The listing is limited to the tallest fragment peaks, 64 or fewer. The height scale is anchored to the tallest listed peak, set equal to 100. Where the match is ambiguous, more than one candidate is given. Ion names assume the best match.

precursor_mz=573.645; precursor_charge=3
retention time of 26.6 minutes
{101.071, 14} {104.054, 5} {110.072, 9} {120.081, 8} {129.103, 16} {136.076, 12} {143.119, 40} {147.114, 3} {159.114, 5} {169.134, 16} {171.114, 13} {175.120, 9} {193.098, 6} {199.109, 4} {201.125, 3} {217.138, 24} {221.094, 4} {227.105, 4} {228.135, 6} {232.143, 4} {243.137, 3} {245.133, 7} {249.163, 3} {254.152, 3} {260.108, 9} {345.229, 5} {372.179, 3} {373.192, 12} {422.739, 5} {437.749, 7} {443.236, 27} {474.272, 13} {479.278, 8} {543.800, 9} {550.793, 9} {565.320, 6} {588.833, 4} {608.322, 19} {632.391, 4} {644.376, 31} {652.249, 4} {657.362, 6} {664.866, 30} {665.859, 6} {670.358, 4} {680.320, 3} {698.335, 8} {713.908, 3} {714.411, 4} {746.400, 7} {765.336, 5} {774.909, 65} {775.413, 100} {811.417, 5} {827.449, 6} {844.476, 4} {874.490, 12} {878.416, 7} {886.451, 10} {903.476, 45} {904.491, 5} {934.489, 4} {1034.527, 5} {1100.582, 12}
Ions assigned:
Y immonium	136.076
a2	143.119
b2	171.114
y1	175.120
b3	228.135
int(LEE)	372.179
b4-18	373.192
y7^2+	422.739
y8^2+	479.278
y9^2+	543.800
y10^2+	608.322
y5	632.391
y11^2+	664.866
int(PDVTTR)	670.358
y12^2+	746.400
y13^2+	774.909
y7-17	827.449
y7	844.476
Rank 1: AVGYLEELPDVTTRR (prob. 99%)
PTMs: none
Chemical formula: C75H123N21O25
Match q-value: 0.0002
Taxon: Acididesulfobacillus acetoxydans
Likely interfering peptide: LMQMAVELGR/2 at m/z 574.30, with y2 232.143, b2 245.133, y3 345.229, y4 474.272, y6 644.376, y7 775.413, y8 903.476

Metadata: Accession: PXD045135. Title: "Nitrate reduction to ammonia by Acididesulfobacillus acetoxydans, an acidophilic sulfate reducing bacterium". Sample from Acididesulfobacillus acetoxydans. Recorded for this sample: strain: DSM 29876; material: cells; medium: anoxic basal medium with glycerol and yeast extract; time: mid-exponential phase; treatment: nitrate as electron acceptor (20 mM nitrate). Peptides were produced with trypsin as the protease. How were the spectra acquired? On Orbitrap Exploris 480, using HCD.